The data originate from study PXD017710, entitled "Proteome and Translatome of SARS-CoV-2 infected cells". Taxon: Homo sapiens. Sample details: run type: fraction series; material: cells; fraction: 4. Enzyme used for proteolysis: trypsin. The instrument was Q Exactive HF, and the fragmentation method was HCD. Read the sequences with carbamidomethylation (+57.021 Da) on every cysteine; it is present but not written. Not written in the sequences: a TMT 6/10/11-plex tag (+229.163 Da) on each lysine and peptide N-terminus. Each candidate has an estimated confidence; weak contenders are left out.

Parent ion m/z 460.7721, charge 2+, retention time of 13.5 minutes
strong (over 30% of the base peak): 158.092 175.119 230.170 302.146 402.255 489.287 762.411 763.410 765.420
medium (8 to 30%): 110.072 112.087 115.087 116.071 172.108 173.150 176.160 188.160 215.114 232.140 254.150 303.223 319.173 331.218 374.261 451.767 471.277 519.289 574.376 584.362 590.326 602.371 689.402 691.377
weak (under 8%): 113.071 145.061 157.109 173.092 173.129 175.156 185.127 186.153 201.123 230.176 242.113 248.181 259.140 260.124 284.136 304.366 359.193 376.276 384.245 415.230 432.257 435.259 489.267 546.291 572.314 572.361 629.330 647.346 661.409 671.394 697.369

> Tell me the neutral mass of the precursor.
From (m/z − 1.00728) × 2 we get 919.530 Da.

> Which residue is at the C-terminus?
Arginine, symbol R.

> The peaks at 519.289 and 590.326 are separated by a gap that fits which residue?
The separation is 71.037, consistent with alanine (A) at residue mass 71.037.

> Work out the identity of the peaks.
- 175.119: y(1)
- 232.140: y(2)
- 319.173: y(3)
- 432.257: y(4)
- 519.289: y(5)
- 590.326: y(6)
- 331.218: b(1)
- 402.255: b(2)
- 489.287: b(3)
- 602.371: b(4)
- 689.402: b(5)
- 157.109: y(1)-H2O
- 158.092: y(1)-NH3
- 215.114: y(2)-NH3
- 302.146: y(3)-NH3
- 415.230: y(4)-NH3
- 572.314: y(6)-H2O
- 384.245: b(2)-H2O
- 471.277: b(3)-H2O
- 584.362: b(4)-H2O
- 671.394: b(5)-H2O
- 303.223: a(1)
- 374.261: a(2)
- 574.376: a(4)
- 661.409: a(5)
- 451.767: parent-H2O++
- 145.061: SG internal
- 173.129: SL-CO internal
- 201.123: SL internal
- 359.193: ASLS internal
- 112.087: imm. R-NH3
- 230.170: tag ion

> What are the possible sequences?
TASLSGR
Confidence: 0.99
Could also be: nothing close